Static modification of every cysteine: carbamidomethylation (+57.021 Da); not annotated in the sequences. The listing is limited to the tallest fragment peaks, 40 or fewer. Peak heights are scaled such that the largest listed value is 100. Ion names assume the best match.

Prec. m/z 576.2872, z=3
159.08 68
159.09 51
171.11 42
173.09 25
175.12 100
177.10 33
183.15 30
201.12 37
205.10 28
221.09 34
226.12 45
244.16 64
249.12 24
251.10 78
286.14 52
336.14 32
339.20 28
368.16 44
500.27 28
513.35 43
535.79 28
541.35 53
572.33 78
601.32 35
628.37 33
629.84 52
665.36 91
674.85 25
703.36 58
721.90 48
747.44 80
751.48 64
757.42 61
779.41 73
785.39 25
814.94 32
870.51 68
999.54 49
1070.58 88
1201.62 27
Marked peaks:
244.16 y2
513.35 y4
628.37 y5
757.42 y6
870.51 y7
999.54 y8
500.27 y8++
1070.58 y9
535.79 y9++
1201.62 y10
601.32 y10++
674.85 y11++
703.36 y12++
159.08 b2
336.14 int(GFM)
368.16 int(YGF)
First choice: SAYGFMAELEDRLPK
Certainty: 99%
Elemental formula: C77H119N19O24S | Share of listed intensity explained: 39% | Backbone bonds with an ion: 11 of 14 | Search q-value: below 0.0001 | Organism: Ruegeria pomeroyi | Neutral mass: 1725.840 Da

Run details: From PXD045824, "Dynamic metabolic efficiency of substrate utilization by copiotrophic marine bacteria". The study covers Alteromonas macleodii and Ruegeria pomeroyi DSS-3. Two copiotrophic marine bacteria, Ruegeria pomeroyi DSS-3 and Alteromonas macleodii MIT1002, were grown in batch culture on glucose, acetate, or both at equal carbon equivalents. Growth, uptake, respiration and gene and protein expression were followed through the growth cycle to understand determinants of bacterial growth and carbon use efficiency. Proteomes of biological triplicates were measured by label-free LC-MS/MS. Recorded for this sample: strain: DSS-3; material: cells; medium: glucose + acetate. The proteins had been digested by trypsin. Data were collected on Orbitrap Fusion.